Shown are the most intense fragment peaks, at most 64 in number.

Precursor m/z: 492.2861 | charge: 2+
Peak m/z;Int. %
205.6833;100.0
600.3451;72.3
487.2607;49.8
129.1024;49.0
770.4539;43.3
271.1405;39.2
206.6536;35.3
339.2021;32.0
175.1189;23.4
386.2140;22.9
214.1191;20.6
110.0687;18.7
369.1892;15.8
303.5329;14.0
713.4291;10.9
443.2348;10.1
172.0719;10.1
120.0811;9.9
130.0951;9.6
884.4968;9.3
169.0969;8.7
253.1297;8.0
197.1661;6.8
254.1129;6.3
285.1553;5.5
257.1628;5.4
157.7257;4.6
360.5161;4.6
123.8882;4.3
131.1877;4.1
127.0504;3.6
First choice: VNGLITPNR (confident)
Mods: none
Mass error: +1.7 ppm
Bond coverage: 7 of 8
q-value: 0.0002
Source protein: S-adenosylmethionine synthase (mat, Q8TZW1)
Location: 290-298
Organism: Pyrococcus furiosus
Residues whose order the peaks leave open: P7-N8
Peak identities:
- 172.0719: internal NG
- 175.1189: y_1
- 214.1191: b_2
- 253.1297: b_3-H2O
- 254.1129: b_3-NH3
- 271.1405: b_3
- 285.1553: internal NGL
- 369.1892: y_3-NH3
- 386.2140: y_3
- 487.2607: y_4
- 600.3451: y_5
- 713.4291: y_6
- 770.4539: y_7
- 884.4968: y_8

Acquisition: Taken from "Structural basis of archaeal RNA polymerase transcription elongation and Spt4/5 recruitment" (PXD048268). Source organism: Pyrococcus furiosus. Cleaved with trypsin. Measurements were performed with Q Exactive HF as the instrument.